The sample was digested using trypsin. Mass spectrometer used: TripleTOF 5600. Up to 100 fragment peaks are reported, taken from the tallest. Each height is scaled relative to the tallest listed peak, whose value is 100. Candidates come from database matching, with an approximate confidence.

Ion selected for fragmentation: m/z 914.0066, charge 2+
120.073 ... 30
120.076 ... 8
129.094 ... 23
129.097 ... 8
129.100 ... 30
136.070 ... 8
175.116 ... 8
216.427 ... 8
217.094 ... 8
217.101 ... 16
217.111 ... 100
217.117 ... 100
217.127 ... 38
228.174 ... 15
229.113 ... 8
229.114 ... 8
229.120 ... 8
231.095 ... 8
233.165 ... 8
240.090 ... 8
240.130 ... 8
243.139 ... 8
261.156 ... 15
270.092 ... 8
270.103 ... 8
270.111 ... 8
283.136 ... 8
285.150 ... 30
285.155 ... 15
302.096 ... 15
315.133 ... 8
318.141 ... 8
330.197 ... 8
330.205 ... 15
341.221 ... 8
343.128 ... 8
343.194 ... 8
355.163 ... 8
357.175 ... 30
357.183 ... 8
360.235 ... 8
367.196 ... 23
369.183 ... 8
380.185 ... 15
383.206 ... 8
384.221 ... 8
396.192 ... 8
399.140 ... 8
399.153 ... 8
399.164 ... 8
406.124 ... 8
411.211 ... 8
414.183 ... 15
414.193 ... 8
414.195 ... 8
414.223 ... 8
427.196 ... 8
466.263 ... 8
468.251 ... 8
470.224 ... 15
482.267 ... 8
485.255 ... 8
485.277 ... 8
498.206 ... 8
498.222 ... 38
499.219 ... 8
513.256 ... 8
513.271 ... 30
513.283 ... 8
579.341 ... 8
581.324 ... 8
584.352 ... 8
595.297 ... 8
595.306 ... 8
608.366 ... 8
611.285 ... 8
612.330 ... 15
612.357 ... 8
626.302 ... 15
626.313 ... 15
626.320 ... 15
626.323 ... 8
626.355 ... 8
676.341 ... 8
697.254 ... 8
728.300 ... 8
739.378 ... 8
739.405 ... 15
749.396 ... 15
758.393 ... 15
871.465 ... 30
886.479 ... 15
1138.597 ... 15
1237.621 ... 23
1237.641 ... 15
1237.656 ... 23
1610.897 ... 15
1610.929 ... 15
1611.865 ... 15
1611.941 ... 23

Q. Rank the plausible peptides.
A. {"VEQGVVKPGDEVIFLPT": "99%"}

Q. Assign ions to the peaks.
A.
y2+ 217.12
y3+ 330.21
b2+ 229.12
b3+ 357.18
b4+ 414.20
b5+ 513.27
b6+ 612.33
b12+ 1237.64
b14++ 749.40
b15+ 1610.90
b4-H2O+ 396.19
b6-NH3+ 595.31

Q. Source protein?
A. Elongation factor Tu, chloroplastic (CHLRE_12g498600v5, A0A2K3D3E1), residues 319 to 335; the same sequence is also encoded elsewhere (other genes: 2).

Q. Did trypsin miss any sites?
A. No.

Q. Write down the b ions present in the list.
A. b2, b3, b4, b5, b6, b12, b14 and b15.